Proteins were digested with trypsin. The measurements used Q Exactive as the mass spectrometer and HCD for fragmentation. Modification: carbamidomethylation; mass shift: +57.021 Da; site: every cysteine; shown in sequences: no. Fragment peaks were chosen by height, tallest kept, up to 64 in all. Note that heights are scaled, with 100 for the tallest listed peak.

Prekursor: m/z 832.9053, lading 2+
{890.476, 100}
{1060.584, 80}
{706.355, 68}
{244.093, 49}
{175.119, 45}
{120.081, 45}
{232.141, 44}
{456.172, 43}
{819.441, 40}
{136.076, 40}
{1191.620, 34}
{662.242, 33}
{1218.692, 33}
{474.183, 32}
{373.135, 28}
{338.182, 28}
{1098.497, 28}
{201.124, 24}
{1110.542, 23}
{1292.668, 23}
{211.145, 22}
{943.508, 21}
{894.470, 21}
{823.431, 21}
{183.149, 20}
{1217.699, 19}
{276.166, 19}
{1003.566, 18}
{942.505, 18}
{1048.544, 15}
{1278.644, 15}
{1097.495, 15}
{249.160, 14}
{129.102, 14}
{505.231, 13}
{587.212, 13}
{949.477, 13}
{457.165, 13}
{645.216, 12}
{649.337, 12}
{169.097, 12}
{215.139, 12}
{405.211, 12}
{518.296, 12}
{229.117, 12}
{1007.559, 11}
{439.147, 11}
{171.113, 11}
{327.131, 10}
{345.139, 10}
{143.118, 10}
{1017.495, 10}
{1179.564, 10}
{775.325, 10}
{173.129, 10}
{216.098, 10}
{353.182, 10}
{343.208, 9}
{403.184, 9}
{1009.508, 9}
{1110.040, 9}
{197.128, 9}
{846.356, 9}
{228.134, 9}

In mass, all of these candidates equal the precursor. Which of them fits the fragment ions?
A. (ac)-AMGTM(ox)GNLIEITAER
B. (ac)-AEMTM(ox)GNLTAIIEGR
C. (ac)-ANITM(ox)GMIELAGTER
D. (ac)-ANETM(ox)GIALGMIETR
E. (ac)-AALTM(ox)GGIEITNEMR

Option: D; peptide: (ac)-ANETM(ox)GIALGMIETR.

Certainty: confident, 99%
Assignments: 175.119: y1, 276.166: y2, 327.131: int(NET-H2O), 345.139: int(NET), 405.211: y3, 518.296: y4, 587.212: b5-H2O, 645.216: b6-NH3, 649.337: y5, 662.242: b6, 706.355: y6, 775.325: b7, 819.441: y7, 846.356: b8, 890.476: y8, 1003.566: y9, 1060.584: y10